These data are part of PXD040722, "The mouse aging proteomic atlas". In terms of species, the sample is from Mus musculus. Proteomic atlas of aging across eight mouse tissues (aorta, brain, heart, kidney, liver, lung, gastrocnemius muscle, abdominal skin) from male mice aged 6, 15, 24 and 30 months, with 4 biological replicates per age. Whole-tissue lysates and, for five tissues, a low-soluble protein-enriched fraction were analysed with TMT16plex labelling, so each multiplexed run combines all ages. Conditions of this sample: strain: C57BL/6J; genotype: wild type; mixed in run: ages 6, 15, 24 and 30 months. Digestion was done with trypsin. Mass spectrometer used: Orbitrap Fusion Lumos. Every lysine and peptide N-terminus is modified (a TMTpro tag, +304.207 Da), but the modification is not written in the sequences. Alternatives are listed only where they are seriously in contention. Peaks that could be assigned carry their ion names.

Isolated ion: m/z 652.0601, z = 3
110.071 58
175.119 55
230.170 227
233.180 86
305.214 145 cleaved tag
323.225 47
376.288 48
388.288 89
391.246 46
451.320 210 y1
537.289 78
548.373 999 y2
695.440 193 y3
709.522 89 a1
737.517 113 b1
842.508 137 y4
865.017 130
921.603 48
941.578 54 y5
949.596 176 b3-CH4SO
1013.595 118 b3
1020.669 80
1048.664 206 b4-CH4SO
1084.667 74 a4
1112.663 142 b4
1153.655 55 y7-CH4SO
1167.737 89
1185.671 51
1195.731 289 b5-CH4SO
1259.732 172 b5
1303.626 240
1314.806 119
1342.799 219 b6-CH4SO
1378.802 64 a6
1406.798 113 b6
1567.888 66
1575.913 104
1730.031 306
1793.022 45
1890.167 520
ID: KM[Oxidation]EVFFPK (confident, 99%)
Modifications: oxidation on M2 | Precursor error: +0.3 ppm | Bonds covered: 6 of 7 | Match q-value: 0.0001 | Protein match: Protein Z-dependent protease inhibitor (Serpina10, Q8R121) | Observed mass: 1953.158 Da